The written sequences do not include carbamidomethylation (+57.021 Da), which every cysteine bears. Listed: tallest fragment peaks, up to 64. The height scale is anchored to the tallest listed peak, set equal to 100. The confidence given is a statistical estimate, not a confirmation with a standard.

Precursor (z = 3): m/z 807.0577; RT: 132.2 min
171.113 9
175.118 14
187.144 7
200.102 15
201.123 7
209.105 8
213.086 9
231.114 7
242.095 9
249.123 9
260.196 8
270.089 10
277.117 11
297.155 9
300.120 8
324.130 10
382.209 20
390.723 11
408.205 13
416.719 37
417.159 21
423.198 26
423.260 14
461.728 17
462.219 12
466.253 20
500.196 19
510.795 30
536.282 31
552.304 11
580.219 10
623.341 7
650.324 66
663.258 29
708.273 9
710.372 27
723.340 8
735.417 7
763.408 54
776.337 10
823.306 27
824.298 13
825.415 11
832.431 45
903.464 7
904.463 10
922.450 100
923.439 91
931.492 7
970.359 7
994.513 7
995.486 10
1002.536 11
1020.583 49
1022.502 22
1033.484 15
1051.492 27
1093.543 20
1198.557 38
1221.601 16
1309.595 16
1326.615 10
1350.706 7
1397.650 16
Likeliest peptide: HADVLNLCVAQFEPDSAEYIK
Match confidence: 99%
Modifications: only the fixed ones | Chemical formula: C107H163N27O35S | Precursor error: -0.5 ppm | Explained intensity: 65% | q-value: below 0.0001 | From protein: Small ribosomal subunit protein mS22 (Mrps22, Q9CXW2) | Measured neutral mass: 2418.151 Da | Residues the ladder does not order: H1-A2, P14-D15, I20-K21
Peak annotations: int. VA at 171.11, int. AQ at 200.10, b2 at 209.11, int. PD at 213.09, int. FE-CO at 249.12, y2 at 260.20, int. FE at 277.12, int. PDS at 300.12, b3 at 324.13, b7 2+ at 382.21, b4 at 423.20, y3 at 423.26, y8 2+ at 461.73, b8 2+ at 462.22, int. PDSAE at 500.20, b5 at 536.28, y4 at 552.30, y5 at 623.34, b6 at 650.32, int. PDSAEY at 663.26, y6 at 710.37, a7 at 735.42, b7 at 763.41, y8 at 922.45, b8 at 923.44, a9 at 994.51, b9 at 1022.50, y9-H2O at 1033.48, y9 at 1051.49, b10 at 1093.54, y10 at 1198.56, b11 at 1221.60, y11-NH3 at 1309.60, y11 at 1326.62, y12 at 1397.65

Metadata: The sample was sourced from Mus musculus. Experimental condition: genotype: wild type. The protease here was trypsin. The instrument was Q Exactive Plus, and the fragmentation method was HCD.